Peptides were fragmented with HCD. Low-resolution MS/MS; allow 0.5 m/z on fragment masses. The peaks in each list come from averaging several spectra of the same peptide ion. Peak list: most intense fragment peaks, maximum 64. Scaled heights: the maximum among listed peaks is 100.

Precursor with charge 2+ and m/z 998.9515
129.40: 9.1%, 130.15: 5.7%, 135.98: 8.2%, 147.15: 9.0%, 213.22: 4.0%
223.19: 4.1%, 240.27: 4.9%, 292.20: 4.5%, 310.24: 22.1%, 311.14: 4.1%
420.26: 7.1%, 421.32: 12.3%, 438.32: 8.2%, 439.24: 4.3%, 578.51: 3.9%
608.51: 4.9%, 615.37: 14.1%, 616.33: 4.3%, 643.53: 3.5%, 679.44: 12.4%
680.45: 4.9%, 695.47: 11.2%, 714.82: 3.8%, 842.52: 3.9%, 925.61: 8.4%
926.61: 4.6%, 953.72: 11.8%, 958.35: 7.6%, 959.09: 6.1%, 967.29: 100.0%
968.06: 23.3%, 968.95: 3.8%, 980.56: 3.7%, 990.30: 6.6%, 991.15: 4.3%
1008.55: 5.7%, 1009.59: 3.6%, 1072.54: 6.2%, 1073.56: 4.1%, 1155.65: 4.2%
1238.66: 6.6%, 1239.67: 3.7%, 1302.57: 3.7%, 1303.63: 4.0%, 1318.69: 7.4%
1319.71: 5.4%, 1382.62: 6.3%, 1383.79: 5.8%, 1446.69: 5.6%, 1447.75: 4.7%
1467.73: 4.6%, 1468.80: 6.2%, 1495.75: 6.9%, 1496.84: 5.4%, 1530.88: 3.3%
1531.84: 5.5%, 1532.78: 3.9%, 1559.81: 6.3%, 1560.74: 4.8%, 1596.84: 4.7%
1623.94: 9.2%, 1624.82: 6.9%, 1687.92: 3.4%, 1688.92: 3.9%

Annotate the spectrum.
147.15 y1 +K | 310.24 y2 +Y | 438.32 y3 +Q | 608.51 y5 +GL | 695.47 y6 +S | 1318.69 y11 | 1530.88 y13 +PD | 679.44 b5 | 842.52 b6 +Y | 1072.54 b8 +TE | 1302.57 b10 +TE | 1446.69 b12 +SG | 1559.81 b13 +L | 1687.92 b14 +Q | 130.15 y1-NH3 | 292.20 y2-H2O | 420.26 y3-H2O | 421.32 y3-NH3 | 1531.84 a13 | 925.61 y8 or y15++ | 135.98 Y immonium | 680.45 b5 13C | 1073.56 b8 13C | 1319.71 y11 13C | 1447.75 b12 13C | 1560.74 b13 13C | 1688.92 b14 13C

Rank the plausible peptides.
1) M[+15.9949]RYPDYTETESGLQYK (very high)